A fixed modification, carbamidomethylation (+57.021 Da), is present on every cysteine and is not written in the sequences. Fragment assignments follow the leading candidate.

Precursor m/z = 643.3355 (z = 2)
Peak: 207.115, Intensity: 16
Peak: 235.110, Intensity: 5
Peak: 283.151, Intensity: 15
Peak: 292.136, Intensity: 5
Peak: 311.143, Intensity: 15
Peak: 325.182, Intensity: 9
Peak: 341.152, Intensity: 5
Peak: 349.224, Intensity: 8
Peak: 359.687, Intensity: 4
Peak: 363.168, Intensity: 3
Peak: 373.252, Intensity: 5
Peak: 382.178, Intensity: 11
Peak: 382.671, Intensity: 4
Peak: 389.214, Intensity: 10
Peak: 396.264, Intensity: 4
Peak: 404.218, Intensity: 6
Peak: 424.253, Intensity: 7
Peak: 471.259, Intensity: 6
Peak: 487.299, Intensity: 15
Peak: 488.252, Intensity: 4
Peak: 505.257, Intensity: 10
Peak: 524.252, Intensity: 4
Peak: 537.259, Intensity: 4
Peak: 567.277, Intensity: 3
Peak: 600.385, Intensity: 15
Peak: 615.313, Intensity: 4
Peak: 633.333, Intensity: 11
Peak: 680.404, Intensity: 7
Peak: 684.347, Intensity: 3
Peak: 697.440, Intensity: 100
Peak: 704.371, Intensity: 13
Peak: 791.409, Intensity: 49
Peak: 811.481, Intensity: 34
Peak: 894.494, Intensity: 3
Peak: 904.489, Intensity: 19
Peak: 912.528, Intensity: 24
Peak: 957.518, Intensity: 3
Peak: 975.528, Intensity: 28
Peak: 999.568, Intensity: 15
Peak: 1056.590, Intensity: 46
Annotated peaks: 633.333 -> y6; 704.371 -> y7; 791.409 -> y8; 904.489 -> y9; 975.528 -> y10; 311.143 -> b2; 382.178 -> b3; 488.252 -> y5-NH3; 957.518 -> y10-H2O
Best match: FYALSAQTGATR
Confidence: 99%
Modifications: none
Elemental formula: C57H88N16O18
Calculated monoisotopic mass: 1284.6463 Da
Explained intensity: 28%
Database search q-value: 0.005
Order not fixed by the main ion series: F1-Y2, Q7-R12

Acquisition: The enzyme used for digestion was trypsin.